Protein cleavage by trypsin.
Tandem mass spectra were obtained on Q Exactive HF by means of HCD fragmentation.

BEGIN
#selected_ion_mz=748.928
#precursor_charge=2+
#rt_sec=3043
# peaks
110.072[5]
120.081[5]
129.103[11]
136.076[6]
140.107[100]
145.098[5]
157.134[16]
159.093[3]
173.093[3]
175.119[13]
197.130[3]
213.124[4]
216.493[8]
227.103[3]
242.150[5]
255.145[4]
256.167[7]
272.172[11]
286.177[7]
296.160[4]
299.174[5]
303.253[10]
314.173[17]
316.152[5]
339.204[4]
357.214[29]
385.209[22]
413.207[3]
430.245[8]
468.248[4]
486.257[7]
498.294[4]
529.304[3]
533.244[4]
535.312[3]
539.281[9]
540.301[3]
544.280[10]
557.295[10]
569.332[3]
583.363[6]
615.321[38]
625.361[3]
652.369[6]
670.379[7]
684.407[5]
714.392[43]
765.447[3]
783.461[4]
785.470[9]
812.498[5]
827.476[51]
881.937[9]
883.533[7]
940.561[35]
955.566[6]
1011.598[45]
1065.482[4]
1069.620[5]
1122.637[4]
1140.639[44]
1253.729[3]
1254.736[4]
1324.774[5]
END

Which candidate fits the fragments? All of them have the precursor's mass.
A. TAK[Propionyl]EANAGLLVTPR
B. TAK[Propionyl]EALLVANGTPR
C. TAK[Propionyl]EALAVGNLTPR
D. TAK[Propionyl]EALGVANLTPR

(B)

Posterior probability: 0.90
Peak identities: 175.119 [y1 +R], 272.172 [y2 +P], 430.245 [y4 +GT], 544.280 [y5 +N], 615.321 [y6 +A], 714.392 [y7 +V], 827.476 [y8 +L], 940.561 [y9 +L], 1011.598 [y10 +A], 1140.639 [y11 +E], 1324.774 [y12 +K[Propionyl]], 173.093 [b2 +TA], 357.214 [b3 +K[Propionyl]], 486.257 [b4 +E], 557.295 [b5 +A], 670.379 [b6 +L], 783.461 [b7 +L], 255.145 [y2-NH3], 1122.637 [y11-H2O], 339.204 [b3-H2O], 468.248 [b4-H2O], 539.281 [b5-H2O], 652.369 [b6-H2O], 765.447 [b7-H2O], 145.098 [a2], 529.304 [a5], 256.167 [int AK[Propionyl]], 286.177 [int K[Propionyl]E-CO], 296.160 [int K[Propionyl]E-H2O], 314.173 [int K[Propionyl]E], 385.209 [int AK[Propionyl]E], 498.294 [int K[Propionyl]EAL]